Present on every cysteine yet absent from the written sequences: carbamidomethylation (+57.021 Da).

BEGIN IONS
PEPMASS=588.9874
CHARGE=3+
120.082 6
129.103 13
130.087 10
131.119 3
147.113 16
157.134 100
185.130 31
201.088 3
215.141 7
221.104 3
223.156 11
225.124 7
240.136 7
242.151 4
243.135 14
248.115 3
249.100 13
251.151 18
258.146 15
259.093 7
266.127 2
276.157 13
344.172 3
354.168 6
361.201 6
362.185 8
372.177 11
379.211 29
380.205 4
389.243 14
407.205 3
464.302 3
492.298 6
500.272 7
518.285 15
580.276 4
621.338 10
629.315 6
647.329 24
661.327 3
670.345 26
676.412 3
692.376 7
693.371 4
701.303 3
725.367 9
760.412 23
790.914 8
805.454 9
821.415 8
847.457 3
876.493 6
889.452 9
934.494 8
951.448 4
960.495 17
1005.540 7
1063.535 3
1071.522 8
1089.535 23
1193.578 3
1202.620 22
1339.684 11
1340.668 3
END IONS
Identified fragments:
  157.134 a2
  185.130 b2
  379.211 LQH internal
  670.345 y11(2+)
  647.329 y5
  1089.535 y9
  760.412 y6
  1202.620 y10
  251.151 HL internal
  960.495 y8
  147.113 y1
  518.285 y4
  258.146 y2-H2O
  243.135 LE internal
  389.243 y3
  129.103 y1-H2O
  276.157 y2
  372.177 ELE internal
  1339.684 y11
  223.156 HL-CO internal
  130.087 y1-NH3
  805.454 b7
  889.452 y7
  725.367 y12-H2O(2+)
  790.914 y13(2+)
  1071.522 y9-H2O
  215.141 LE-CO internal
  225.124 LE-H2O internal
  500.272 y4-H2O
  1005.540 b9
  259.093 EE internal
  492.298 LLQH internal
  876.493 b8
  354.168 ELE-H2O internal
  629.315 y5-H2O
  242.151 LQ internal
  676.412 b6
  661.327 y11-H2O(2+)
  201.088 EA internal
  847.457 y14(2+)
  266.127 QH internal
Potential peptides:
* ALLQHLEAELEELEK (near certain)
Modified residues: none; Formula: C78H129N19O27; Calculated monoisotopic mass: 1763.9305 Da; Error: +5.6 ppm; Share of listed intensity explained: 83%; Measured neutral mass: 1763.940 Da

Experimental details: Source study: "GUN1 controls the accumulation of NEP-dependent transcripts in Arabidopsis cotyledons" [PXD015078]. Organism: Arabidopsis thaliana. The sample: strain: Col-0; genotype: wild type; material: seedlings (cotyledons); treatment: none (no lincomycin); time: 6 days after sowing; extract: soluble protein fraction. Protease for the digest: trypsin. Data were collected on Q Exactive.